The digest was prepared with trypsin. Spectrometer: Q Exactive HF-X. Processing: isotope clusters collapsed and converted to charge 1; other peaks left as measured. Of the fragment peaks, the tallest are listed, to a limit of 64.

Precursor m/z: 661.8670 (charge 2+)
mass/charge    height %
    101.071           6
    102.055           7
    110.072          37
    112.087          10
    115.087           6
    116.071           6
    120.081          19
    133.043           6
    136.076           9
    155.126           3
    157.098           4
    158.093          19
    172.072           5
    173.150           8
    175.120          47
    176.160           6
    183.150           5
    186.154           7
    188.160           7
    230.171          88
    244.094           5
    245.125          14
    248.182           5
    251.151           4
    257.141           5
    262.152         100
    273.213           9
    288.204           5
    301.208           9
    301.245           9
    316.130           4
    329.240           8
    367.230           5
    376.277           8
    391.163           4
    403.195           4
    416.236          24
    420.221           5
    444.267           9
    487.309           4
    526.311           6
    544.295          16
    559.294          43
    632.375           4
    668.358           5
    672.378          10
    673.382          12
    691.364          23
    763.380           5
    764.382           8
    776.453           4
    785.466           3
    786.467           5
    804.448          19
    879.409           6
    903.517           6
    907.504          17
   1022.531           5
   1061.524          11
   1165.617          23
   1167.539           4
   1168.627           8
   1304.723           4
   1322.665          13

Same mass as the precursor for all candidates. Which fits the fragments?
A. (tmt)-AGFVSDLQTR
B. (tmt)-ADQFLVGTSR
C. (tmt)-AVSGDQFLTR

B, namely (tmt)-ADQFLVGTSR.

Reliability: firm
Labelled peaks: y1 175.12 | y2 262.15 | y4 420.22 | y6 632.38 | y8 907.50 | y9 1022.53 | b1 301.21 | b2 416.24 | b3 544.30 | b4 691.36 | b5 804.45 | b6 903.52 | y1-17 158.09 | y2-17 245.13 | y4-17 403.20 | a1 273.21 | a5 776.45 | VG internal 157.10 | DQ internal 244.09 | DQF internal 391.16 | Q immonium 101.07 | R-17 immonium 112.09 | F immonium 120.08 | cleaved tag 230.17